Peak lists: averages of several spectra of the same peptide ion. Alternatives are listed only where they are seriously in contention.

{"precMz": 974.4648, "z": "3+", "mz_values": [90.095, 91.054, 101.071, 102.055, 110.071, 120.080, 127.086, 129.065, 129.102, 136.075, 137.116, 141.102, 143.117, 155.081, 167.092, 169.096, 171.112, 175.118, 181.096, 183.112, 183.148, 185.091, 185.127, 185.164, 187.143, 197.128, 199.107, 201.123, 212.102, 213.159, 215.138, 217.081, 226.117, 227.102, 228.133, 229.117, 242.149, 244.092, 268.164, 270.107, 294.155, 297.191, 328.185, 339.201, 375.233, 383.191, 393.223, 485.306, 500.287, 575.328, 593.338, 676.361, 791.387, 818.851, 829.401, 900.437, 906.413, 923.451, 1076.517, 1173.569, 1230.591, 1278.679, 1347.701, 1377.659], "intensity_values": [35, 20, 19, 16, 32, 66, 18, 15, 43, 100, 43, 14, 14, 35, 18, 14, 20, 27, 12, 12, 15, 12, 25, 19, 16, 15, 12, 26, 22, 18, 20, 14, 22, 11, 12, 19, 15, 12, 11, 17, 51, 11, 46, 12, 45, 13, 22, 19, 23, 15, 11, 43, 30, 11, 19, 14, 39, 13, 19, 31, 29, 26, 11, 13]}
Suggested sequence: [Carboxymethyl]-VHVSISNEGADTYLFGPGIDDSVDLSR, probable
PTMs: carboxymethylation on the N-terminus | Chemical formula: C126H193N33O47 | Calculated mass: 2920.3727 Da | Matched intensity: 40% | Bond coverage: 9 of 26
Assigned peaks: 102.055 is immonium E, 110.071 is immonium H, 120.080 is immonium F, 136.075 is immonium Y, 175.118 is y1, 212.102 is internal GPG, 244.092 is internal GAD, 268.164 is internal PGI, 328.185 is internal VDL, 375.233 is y3, 383.191 is internal PGID, 676.361 is y6, 791.387 is y7, 906.413 is y8, 1076.517 is y10, 1173.569 is y11, 1230.591 is y12, 1377.659 is y13

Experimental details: This one is from Escherichia coli. Acquired with HCD fragmentation.